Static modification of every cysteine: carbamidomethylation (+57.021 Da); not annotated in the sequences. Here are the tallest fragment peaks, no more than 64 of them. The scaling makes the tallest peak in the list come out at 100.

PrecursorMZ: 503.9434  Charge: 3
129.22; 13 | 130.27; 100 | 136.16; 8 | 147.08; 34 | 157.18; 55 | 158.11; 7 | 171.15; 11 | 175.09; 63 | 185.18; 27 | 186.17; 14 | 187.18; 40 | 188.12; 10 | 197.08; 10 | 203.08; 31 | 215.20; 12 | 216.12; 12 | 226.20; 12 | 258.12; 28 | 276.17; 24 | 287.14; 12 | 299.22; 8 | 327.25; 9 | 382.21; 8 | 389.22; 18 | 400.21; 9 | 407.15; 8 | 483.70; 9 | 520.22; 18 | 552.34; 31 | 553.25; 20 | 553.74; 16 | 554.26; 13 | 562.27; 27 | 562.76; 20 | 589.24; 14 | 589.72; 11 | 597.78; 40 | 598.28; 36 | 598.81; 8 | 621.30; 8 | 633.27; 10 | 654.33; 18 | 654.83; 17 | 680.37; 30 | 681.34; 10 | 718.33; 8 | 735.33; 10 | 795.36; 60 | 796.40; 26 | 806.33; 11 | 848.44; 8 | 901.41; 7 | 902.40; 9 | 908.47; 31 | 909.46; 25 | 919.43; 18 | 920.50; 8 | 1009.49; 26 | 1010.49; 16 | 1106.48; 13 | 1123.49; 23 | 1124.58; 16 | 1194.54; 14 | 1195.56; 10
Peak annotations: y1 at 147.08, y2 at 276.17, y3 at 389.22, y4 at 552.34, y5 at 680.37, y6 at 795.36, y7 at 908.47, y8 at 1009.49, y9 at 1123.49, y9²⁺ at 562.27, y10 at 1194.54, y10²⁺ at 597.78, y11²⁺ at 654.33, b2 at 203.08, y2-H2O at 258.12, a2 at 175.09, Y immonium at 136.16, y5 isotope at 681.34, y6 isotope at 796.40, y8 isotope at 1010.49, y9 isotope at 1124.58, y10 isotope at 1195.56
Top candidate: TTLANTLDKYIEK (0.99)
Mods: none
Mass error: -0.2 ppm
Explained intensity: 46%
Backbone bonds with an ion: 11 of 12
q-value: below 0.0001
Protein: Thioredoxin (Tery_3312, Q10ZA8)
Location: 97-109
Species: Trichodesmium erythraeum
Order not shown by the fragments: none

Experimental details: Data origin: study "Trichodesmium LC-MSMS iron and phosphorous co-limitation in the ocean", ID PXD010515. This one is from Trichodesmium erythraeum IMS101. Digested with trypsin. For these measurements the instrument was Orbitrap Fusion. Fragments were measured at unit resolution, so match them within 0.5 m/z.